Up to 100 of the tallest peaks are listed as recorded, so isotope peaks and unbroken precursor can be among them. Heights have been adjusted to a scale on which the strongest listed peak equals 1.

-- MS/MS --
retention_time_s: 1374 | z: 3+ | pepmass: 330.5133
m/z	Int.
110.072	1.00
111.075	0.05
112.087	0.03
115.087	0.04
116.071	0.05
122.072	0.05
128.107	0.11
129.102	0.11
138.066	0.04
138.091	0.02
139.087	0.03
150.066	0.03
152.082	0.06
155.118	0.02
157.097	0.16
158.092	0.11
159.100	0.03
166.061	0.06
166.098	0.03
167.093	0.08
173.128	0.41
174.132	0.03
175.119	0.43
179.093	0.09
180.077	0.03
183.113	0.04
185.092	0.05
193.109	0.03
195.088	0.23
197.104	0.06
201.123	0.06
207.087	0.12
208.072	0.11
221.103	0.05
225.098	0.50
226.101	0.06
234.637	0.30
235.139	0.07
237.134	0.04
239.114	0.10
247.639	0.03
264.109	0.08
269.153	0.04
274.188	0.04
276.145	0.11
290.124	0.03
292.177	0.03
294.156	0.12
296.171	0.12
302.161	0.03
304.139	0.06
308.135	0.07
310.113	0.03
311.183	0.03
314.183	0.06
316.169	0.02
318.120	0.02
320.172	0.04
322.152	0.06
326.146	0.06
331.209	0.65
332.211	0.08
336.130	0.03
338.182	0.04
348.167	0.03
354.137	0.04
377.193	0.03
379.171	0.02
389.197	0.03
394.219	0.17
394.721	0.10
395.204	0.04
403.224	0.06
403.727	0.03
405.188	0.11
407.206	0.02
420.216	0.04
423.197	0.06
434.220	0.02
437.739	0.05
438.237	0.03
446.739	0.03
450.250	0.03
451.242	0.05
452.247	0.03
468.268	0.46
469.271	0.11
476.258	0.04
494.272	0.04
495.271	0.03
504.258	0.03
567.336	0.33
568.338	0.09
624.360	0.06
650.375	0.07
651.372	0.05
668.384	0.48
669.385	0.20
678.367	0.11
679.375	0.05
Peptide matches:
1. PSHTVHGVR	0.99
PTMs: none
Elemental formula: C42H68N16O12
Monoisotopic mass: 988.5203 Da
Mass error: -2.2 ppm
Matched intensity: 72%
From protein: HEPACAM family member 2 (HEPACAM2, A8MVW5)
Residues: 37-45
Precursor neutral mass: 988.518 Da
Interpreted peaks: H immonium at 110.072; internal SH at 225.098; y6 at 668.384; y4 at 468.268; y1 at 175.119; internal TV-28 at 173.128; y5 at 567.336; y4(2+) at 234.637; internal HG at 195.088; y6 iso1 at 669.385; y7-18(2+) at 394.219; a2 at 157.097; a3 at 294.156; internal SH-18 at 207.087; y1-17 at 158.092; b4-18 at 405.188; y4 iso1 at 469.271; y7-18(2+) iso1 at 394.721; internal HT at 239.114; y5 iso1 at 568.338; internal HG-28 at 167.093; internal SHT-18 at 308.135; y4(2+) iso1 at 235.139; y6-18 at 650.375; y3-17 at 314.183; internal SHT at 326.146; y7(2+) at 403.224; b3 at 322.152; b3-18 at 304.139; internal SH iso1 at 226.101; b4 at 423.197; internal TV at 201.123; internal SH-28 at 197.104; y4-17 at 451.242; y8-18(2+) at 437.739; internal HT-18 at 221.103; y6-18 iso1 at 651.372; b2 at 185.092; H immonium iso1 at 111.075; y7(3+) at 269.153; internal VH at 237.134; internal TV-18 at 183.113; internal HTV at 338.182; internal HTV-18 at 320.172; y2 at 274.188; a4 at 395.204; b5-18 at 504.258; R-17 immonium at 112.087; y8-18(2+) iso1 at 438.237; y4-17 iso1 at 452.247; y7(2+) iso1 at 403.727; precursor(2+) at 495.271; y8(2+) at 446.739; internal TV-28 iso1 at 174.132

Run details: The sample analysed here came from Homo sapiens. Fragmented by HCD.